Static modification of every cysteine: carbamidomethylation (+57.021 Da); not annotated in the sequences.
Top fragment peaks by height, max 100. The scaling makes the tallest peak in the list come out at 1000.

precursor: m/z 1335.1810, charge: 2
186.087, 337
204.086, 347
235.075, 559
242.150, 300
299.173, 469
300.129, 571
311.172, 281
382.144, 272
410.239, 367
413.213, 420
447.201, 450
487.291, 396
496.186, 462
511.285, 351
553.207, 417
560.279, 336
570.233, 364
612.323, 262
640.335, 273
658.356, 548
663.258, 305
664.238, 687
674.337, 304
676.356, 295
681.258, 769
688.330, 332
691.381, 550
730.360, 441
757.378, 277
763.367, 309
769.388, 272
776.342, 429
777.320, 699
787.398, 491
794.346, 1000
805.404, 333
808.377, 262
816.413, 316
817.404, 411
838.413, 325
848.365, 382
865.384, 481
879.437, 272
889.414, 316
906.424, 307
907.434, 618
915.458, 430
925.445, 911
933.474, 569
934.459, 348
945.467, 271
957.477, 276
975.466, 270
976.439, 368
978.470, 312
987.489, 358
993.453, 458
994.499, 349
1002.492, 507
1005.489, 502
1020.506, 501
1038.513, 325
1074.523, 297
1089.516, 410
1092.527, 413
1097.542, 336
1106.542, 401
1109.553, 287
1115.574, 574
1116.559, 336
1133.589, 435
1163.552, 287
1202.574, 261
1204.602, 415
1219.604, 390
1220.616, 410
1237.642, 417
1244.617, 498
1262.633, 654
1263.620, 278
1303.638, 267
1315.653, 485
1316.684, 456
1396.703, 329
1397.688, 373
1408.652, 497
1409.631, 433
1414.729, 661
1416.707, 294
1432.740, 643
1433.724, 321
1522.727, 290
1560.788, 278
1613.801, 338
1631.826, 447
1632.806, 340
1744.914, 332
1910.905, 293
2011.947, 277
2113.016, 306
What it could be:
1. GIGTVTFEQSIEAVQAISM[+15.9949]FNGQLL (firm)
Modified residues: oxidation on M19
Molecular formula: C118H189N29O39S
Monoisotopic mass: 2668.3418 Da
From protein: Heterogeneous nuclear ribonucleoprotein M (HNRNPM, P52272)
Residues: 245-269
Peptide ends: one end was not made by the enzyme
Order taken from the database: G1-F7, A13-V14, F20-L25
Peak annotations:
  925.445 y8
  1414.729 b14-H2O
  1262.633 b12
  1432.740 b14
  907.434 y8-H2O
  1115.574 b11-H2O
  300.129 int(NGQ)
  933.474 b9
  691.381 y6
  658.356 b7-H2O
  1002.492 b10-H2O
  1020.506 b10
  1244.617 b12-H2O
  787.398 b8-H2O
  1315.653 b13-H2O
  299.173 int(AVQ)
  496.186 int(SM[+15.9949]FN)
  447.201 int(FNGQ)
  1631.826 b16
  1133.589 b11
  915.458 b9-H2O
  413.213 int(NGQL)
  1237.642 y11
  1092.527 y10-NH3
  1220.616 y11-NH3
  1219.604 y11-H2O
  410.239 b5-H2O
  511.285 b6-H2O
  1632.806 y15-NH3
  1613.801 b16-H2O
  1116.559 b11-NH3
  805.404 b8
  1744.914 b17
  838.413 y7
  1038.513 y9
  674.337 y6-NH3
  676.356 b7
  1109.553 y10
  311.172 b4-H2O
  1560.788 b15
  382.144 int(SM[+15.9949]F)

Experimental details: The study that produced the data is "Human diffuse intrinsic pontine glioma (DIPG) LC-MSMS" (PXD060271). Biological source: Homo sapiens. Conditions of this sample: material: cells; extract: anti-Flag immunoprecipitation. The protein sample was treated with trypsin for digestion. Fragmentation by HCD; spectra measured on Q Exactive HF.